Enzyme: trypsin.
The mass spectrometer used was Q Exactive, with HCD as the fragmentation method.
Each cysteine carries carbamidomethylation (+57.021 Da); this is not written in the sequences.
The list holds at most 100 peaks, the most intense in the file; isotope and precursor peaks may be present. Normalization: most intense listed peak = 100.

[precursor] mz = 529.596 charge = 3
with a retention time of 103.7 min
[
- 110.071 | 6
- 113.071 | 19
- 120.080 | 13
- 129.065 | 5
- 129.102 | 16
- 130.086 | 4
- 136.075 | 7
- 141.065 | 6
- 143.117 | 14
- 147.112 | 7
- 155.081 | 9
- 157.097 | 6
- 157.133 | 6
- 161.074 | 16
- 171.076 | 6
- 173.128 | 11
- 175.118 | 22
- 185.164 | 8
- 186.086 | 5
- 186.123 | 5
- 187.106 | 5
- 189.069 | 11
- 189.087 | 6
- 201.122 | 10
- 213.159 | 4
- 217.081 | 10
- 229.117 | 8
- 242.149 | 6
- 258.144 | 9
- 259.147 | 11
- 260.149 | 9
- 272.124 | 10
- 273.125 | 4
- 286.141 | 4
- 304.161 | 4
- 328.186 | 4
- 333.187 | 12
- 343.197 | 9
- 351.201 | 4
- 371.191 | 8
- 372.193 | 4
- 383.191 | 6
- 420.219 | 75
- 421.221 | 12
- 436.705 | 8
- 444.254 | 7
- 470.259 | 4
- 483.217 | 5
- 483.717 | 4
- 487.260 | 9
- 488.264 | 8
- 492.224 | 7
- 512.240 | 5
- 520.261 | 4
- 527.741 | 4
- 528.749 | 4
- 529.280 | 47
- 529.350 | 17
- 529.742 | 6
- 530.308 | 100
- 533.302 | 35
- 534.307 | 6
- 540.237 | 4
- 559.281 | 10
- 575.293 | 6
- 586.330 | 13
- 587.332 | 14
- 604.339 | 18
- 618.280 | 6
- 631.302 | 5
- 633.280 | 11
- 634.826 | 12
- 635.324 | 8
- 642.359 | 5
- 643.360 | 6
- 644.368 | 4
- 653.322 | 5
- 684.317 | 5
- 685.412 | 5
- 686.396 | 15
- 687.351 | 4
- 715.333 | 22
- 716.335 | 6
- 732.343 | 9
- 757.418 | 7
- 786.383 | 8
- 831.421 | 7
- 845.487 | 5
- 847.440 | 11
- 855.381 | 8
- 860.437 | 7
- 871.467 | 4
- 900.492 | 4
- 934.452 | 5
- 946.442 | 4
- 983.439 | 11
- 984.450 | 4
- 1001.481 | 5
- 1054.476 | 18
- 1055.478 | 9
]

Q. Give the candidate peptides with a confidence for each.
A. TDSVHLSDQAISASR - confident

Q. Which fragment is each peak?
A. 110.071 immonium H; 175.118 y1; 189.087 a2; 217.081 b2; 333.187 y3; 343.197 AISA internal; 420.219 y4; 421.221 y4 isotope; 483.217 b9-H2O++; 483.717 b9-H2O++ isotope; 492.224 b9++; 527.741 b10++; 533.302 y5; 534.307 y5 isotope; 540.237 b5; 586.330 y6-H2O; 604.339 y6; 653.322 b6; 855.381 b8; 934.452 y9; 983.439 b9; 984.450 b9 isotope; 1054.476 b10; 1055.478 b10 isotope
Apparently also in the isolation window: IDVVVDDER/2 at m/z 530.27, with 229.117 b2; 304.161 y2; 328.186 b3; 633.280 y5; 831.421 y7; 946.442 y8